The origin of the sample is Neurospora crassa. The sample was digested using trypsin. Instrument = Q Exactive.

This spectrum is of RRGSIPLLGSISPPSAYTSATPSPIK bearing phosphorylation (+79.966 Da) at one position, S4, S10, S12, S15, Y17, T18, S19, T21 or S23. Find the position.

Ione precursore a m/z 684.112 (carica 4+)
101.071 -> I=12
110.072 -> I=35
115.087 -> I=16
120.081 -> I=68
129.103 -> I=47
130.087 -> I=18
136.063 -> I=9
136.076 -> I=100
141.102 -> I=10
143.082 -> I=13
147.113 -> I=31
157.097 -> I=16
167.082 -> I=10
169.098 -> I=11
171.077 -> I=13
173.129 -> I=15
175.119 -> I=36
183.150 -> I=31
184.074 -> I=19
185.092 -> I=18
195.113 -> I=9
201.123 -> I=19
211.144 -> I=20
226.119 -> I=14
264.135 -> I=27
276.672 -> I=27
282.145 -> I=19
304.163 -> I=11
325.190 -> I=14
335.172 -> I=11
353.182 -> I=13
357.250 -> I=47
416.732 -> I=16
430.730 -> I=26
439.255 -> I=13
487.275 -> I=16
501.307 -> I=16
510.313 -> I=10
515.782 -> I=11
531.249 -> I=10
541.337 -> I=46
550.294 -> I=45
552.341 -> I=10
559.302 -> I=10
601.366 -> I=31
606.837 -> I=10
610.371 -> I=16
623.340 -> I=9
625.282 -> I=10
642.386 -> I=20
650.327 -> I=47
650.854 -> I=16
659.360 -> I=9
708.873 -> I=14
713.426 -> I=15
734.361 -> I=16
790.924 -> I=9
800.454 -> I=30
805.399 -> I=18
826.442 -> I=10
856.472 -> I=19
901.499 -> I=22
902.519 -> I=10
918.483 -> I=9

The modification resides on S4; written in full, RRGS[+79.9663]IPLLGSISPPSAYTSATPSPIK. When tested against b7(2+) at 430.730, b8(2+) at 487.275 and b9(2+) at 515.782, the placement at S4 holds and the placement at S10 does not. Fits S4, not S12: b7(2+) at 430.730, b8(2+) at 487.275 and b9(2+) at 515.782. Fits S4, not S15: b7(2+) at 430.730, b8(2+) at 487.275 and y14(2+) at 708.873.

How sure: 0.99
Peak assignments: {"y1-18": 129.103, "y1-17": 130.087, "Y immonium": 136.076, "y1": 147.113, "internal SP-28": 157.097, "internal SP-18": 167.082, "internal SI-28": 173.129, "internal IP-28": 183.150, "internal SP": 185.092, "internal PP": 195.113, "internal SI": 201.123, "internal IP": 211.144, "internal SPP-18": 264.135, "b5-98(2+)": 276.672, "internal SPP": 282.145, "internal PPSA": 353.182, "y3": 357.250, "b7(2+)": 430.730, "b4-98": 439.255, "b8(2+)": 487.275, "b10-98(2+)": 510.313, "b9(2+)": 515.782, "y5": 541.337, "b10-18(2+)": 550.294, "b5-98": 552.341, "b10(2+)": 559.302, "b11-18(2+)": 606.837, "b12-98(2+)": 610.371, "y6": 642.386, "b12-17(2+)": 650.854, "b12(2+)": 659.360, "y14(2+)": 708.873, "y7": 713.426, "b15-18(2+)": 790.924, "y8": 800.454, "b16-18(2+)": 826.442, "y9": 901.499}